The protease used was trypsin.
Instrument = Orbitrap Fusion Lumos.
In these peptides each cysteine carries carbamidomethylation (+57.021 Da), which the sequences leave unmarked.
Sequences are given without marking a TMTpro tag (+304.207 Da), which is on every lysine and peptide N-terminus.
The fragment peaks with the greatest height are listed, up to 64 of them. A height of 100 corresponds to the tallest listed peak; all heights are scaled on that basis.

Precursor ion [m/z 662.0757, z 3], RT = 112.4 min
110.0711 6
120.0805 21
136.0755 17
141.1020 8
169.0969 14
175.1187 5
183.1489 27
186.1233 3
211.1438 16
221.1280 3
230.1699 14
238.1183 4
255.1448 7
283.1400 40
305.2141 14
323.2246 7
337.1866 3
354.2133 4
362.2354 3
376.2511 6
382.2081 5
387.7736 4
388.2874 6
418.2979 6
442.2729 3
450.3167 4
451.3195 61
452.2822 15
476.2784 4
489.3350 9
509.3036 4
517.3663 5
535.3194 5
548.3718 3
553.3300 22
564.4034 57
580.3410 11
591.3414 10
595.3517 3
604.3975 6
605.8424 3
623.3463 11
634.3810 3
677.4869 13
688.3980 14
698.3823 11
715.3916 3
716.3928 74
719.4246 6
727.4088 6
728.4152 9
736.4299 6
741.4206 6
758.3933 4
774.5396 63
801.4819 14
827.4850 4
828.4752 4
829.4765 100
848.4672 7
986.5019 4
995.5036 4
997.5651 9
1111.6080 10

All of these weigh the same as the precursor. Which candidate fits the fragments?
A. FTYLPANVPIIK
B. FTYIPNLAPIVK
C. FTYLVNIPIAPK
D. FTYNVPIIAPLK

Answer: A (FTYLPANVPIIK). Matched b and y fragment ions: 11 for A, 5 for B, 6 for C and 5 for D.

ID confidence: 0.99
Peaks accounted for: 120.0805 immonium F; 136.0755 immonium Y; 141.1020 internal-PA-28; 169.0969 internal-PA; 183.1489 internal-LP-28; 211.1438 internal-LP; 283.1400 internal-PAN; 305.2141 cleaved tag; 382.2081 internal-PANV; 387.7736 y4^2; 451.3195 y1; 452.2822 b1; 535.3194 b2-18; 553.3300 b2; 564.4034 y2; 677.4869 y3; 688.3980 a3; 698.3823 b3-18; 716.3928 b3; 774.5396 y4; 801.4819 a4; 829.4765 b4; 997.5651 b6; 1111.6080 b7